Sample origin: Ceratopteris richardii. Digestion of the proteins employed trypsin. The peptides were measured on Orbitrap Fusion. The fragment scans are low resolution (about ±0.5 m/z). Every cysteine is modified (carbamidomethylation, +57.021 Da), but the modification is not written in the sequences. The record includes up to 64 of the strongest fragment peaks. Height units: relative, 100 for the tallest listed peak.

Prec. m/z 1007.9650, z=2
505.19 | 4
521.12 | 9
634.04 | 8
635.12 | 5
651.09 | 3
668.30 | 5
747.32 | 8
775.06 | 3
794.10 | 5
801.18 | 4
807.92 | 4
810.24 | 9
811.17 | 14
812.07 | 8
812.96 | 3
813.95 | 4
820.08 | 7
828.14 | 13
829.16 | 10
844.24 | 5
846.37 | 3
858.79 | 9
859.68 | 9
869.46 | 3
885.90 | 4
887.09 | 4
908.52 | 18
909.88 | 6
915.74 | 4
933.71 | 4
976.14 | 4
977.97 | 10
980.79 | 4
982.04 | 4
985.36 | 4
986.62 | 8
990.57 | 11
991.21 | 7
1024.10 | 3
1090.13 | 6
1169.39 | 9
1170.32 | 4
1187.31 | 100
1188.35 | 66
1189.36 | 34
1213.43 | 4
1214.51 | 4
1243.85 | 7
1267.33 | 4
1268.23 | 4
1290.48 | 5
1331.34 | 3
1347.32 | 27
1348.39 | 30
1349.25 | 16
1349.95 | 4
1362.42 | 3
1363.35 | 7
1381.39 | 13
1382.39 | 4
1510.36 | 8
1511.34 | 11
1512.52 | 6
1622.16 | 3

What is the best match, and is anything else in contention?
FNDQYCPPFVIIDDSGK (confidence 99%)

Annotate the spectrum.
y5 521.12; y6 634.04; b5-NH3 651.09; y7 747.32; b6-H2O 810.24; b6-NH3 811.17; b6-NH3 isotope 812.07; b6 828.14; y8 846.37; b9 or y11-H2O 1169.39; y11 1187.31; y11 isotope 1188.35; b10 1268.23; y12 1347.32; b11-H2O 1363.35; b11 1381.39; b11 isotope 1382.39; y13 1510.36

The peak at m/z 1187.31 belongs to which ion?
The peak at m/z 1187.31 comes from y11, that is, the last 11 residues (PPFVIIDDSGK), charge 1+.

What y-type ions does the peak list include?
y5, y6, y7, y8, y11, y12 and y13.